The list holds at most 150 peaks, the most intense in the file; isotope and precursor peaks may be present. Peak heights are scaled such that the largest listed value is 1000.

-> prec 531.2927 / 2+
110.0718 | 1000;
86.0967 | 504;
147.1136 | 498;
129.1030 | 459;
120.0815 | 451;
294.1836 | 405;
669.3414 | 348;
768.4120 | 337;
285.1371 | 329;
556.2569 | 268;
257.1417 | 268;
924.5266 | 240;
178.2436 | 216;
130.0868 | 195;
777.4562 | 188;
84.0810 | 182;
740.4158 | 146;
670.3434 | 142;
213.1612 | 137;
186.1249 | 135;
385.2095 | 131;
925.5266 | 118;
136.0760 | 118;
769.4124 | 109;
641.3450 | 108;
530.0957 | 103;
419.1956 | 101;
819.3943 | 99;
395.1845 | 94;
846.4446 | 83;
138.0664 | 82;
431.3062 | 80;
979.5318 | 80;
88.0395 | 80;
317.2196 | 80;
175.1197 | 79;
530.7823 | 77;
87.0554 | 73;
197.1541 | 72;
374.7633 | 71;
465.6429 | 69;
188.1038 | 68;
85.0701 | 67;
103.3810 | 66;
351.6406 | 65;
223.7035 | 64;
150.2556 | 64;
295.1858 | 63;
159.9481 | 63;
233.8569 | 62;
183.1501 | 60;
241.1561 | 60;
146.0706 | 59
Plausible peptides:
* HFQE[+14.0157]LVFK (0.90)
Calculated monoisotopic mass: 1060.5706 Da; Precursor mass error: +0.3 ppm; Share of listed intensity explained: 75%; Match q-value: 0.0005; Neutral mass: 1060.571 Da; Residues whose order the peaks leave open: Q3-E4
Fragment assignments:
110.0718  imm(H)
86.0967  imm(L/I)
147.1136  y1
129.1030  y1-H2O
120.0815  imm(F)
294.1836  y2
669.3414  b5
768.4120  b6
285.1371  b2
556.2569  b4
257.1417  a2
924.5266  y7
130.0868  y1-NH3
777.4562  y6
84.0810  imm(K-NH3)
740.4158  a6
670.3434  b5 isotope
213.1612  int. LV
385.2095  int. QE[+14.0157]L
925.5266  y7 isotope
769.4124  b6 isotope
641.3450  a5
419.1956  int. FQE[+14.0157]
395.1845  b3-H2O
295.1858  y2 isotope

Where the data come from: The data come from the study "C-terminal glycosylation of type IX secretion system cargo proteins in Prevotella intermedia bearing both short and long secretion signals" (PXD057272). Taxonomy: Prevotella intermedia ATCC 25611 = DSM 20706. Protein digestion was performed with trypsin. Measured on Orbitrap Fusion Lumos.